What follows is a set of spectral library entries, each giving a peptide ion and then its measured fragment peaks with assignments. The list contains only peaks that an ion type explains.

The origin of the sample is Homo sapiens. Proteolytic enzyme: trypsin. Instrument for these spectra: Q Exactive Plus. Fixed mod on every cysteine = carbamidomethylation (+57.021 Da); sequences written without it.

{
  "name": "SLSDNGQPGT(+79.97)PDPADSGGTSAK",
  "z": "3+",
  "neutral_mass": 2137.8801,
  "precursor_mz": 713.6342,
  "masses": [129.102, 141.102, 147.112, 155.081, 169.096, 173.128, 201.123, 203.067, 213.087, 218.149, 270.146, 284.123, 288.152, 300.130, 305.182, 336.094, 374.128, 445.714, 463.250, 520.269, 548.174, 551.753, 593.270, 607.306, 670.306, 719.294, 722.330, 793.365, 890.419, 1102.499],
  "heights": [134, 42, 25, 19, 30, 427, 130, 31, 141, 28, 18, 72, 24, 27, 25, 347, 71, 419, 35, 87, 350, 46, 377, 248, 111, 227, 236, 102, 1000, 317],
  "label": ["y1-H2O+", "int. PA-CO", "y1+", "int. PG", "int. PA", "a2+", "b2+", "int. SD", "int. PD", "y2+", "b3-H2O+", "int. DPA", "b3+", "int. NGQ", "y3+", "int. PGT(+79.97)", "int. SDNG", "y10++", "y5+", "y6+", "int. PGT(+79.97)PD", "y12++", "y13-H3PO4++", "y7+", "y15-H3PO4++", "y15++", "y8+", "y9+", "y10+", "y12+"]
}
Estimated probability: 99%

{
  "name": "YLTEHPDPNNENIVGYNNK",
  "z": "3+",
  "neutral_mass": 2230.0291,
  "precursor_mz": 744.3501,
  "masses": [129.102, 130.084, 136.075, 147.113, 212.102, 249.159, 261.155, 277.153, 350.146, 358.170, 368.156, 375.198, 538.263, 578.258, 591.262, 595.283, 616.307, 644.303, 655.785, 694.351, 807.439, 856.381, 921.477, 1067.478, 1181.518, 1424.603],
  "heights": [348, 97, 801, 178, 121, 521, 167, 131, 35, 68, 102, 196, 126, 79, 46, 801, 96, 179, 91, 1000, 178, 283, 257, 217, 92, 114],
  "label": ["y1-H2O+", "y1-NH3+", "Imm-Y", "y1+", "int. PN", "a2+", "y2+", "b2+", "int. HPD", "y3-NH3+", "int. TEH", "y3+", "y4+", "y5-NH3+", "b10++", "y5+", "a5+", "b5+", "b11++", "y6+", "y7+", "b7+", "y8+", "b9+", "b10+", "b12+"]
}
Estimated probability: 99%

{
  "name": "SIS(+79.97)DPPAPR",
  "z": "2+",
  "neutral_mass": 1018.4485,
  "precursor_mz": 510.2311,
  "masses": [173.128, 175.119, 201.123, 255.145, 272.171, 343.208],
  "heights": [1000, 153, 186, 210, 165, 614],
  "label": ["a2+", "y1+", "b2+", "y2-NH3+", "y2+", "y3+"]
}
Estimated probability: 85%
Competing matches: S(+79.97)ISDPPAPR [10%]

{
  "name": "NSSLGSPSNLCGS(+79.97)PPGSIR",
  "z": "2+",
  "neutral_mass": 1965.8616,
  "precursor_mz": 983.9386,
  "masses": [175.119, 202.082, 271.103, 288.202, 289.114, 299.135, 375.234, 384.184, 528.238, 529.308, 608.349, 626.361, 662.326, 711.317, 752.405, 850.377, 912.434, 1010.412, 1139.558, 1323.647, 1421.626, 1467.708],
  "heights": [85, 202, 211, 40, 45, 46, 36, 72, 36, 81, 44, 1000, 132, 81, 183, 65, 221, 76, 52, 418, 131, 164],
  "label": ["y1+", "b2+", "b3-H2O+", "y2+", "b3+", "int. PSN", "y3+", "b4-H2O+", "b6-H2O+", "y5+", "y6-H2O+", "y6+", "y13-H3PO4++", "y13++", "y8-H3PO4+", "y8+", "y9-H3PO4+", "y9+", "y11-H3PO4+", "y13-H3PO4+", "y13+", "y15-H3PO4+"]
}
Estimated probability: 99%